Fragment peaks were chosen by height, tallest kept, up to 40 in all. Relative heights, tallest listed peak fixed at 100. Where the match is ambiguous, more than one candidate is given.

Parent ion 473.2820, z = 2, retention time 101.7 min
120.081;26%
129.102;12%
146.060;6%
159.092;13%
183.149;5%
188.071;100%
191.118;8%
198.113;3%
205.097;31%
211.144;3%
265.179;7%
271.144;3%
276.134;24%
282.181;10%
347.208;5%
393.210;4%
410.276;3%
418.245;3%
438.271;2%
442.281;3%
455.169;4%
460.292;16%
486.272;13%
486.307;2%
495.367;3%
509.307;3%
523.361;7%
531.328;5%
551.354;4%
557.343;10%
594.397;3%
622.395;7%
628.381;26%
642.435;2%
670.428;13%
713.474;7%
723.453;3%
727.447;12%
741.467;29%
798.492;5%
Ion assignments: 205.10 [y1 +W], 276.13 [y2 +A], 486.27 [y4 +PL], 727.45 [y6 +KI], 798.49 [y7 +A], 347.21 [b3 +FAK], 460.29 [b4 +I], 557.34 [b5 +P], 670.43 [b6 +L], 741.47 [b7 +A], 442.28 [b4-H2O], 723.45 [b7-H2O], 191.12 [a2], 642.44 [a6], 713.47 [a7], 183.15 [IP-CO internal], 211.14 [IP internal], 282.18 [PLA internal], 410.28 [AKIP internal], 120.08 [imm. F], 159.09 [imm. W]
Candidates:
  FAKIPLAW 99%
Monoisotopic mass: 944.5484 Da; Precursor mass error: +1.1 ppm; Bond coverage: 7 of 7; Stretches of unproven order: none

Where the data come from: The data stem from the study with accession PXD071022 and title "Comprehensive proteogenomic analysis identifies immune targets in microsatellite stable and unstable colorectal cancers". The sample derives from Homo sapiens. Experimental condition: material: primary tumor tissue (colon); clinical group: colorectal adenocarcinoma; extract: HLA class I peptides (W6/32 immunoprecipitation). Enzyme: none (no digestion step). The instrument was Orbitrap Ascend.